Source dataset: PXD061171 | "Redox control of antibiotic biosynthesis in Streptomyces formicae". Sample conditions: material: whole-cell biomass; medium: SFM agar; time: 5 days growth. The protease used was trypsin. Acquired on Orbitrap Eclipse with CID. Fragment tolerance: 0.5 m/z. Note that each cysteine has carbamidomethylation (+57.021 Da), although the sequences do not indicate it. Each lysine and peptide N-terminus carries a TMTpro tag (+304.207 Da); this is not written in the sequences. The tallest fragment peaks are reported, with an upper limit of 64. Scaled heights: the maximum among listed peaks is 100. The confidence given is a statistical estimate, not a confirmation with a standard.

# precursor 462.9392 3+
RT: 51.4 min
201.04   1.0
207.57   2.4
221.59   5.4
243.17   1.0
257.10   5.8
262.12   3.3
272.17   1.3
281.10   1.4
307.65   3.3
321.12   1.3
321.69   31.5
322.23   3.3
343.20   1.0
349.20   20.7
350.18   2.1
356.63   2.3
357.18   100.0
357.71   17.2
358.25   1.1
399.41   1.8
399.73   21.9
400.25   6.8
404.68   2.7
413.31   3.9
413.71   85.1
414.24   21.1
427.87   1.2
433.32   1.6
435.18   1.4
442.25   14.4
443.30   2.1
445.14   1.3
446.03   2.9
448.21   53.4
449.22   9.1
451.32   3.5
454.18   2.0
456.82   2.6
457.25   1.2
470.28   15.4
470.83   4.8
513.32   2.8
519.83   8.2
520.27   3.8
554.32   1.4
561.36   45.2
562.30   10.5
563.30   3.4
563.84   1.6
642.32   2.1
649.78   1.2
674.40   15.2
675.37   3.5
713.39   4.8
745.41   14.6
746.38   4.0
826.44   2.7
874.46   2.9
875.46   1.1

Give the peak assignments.
262.12 y2
349.20 y3
448.21 y4
561.36 y5
674.40 y6
745.41 y7
874.46 y8
442.25 b1
221.59 b1^2
513.32 b2
257.10 b2^2
642.32 b3
321.69 b3^2
713.39 b4
357.18 b4^2
826.44 b5
413.71 b5^2
470.28 b6^2
519.83 b7^2
404.68 b5-H2O^2
350.18 y3 isotope
443.30 b1 isotope
449.22 y4 isotope
562.30 y5 isotope
675.37 y6 isotope
746.38 y7 isotope
875.46 y8 isotope

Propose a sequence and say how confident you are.
  HAEALLVSSR, secure, 99%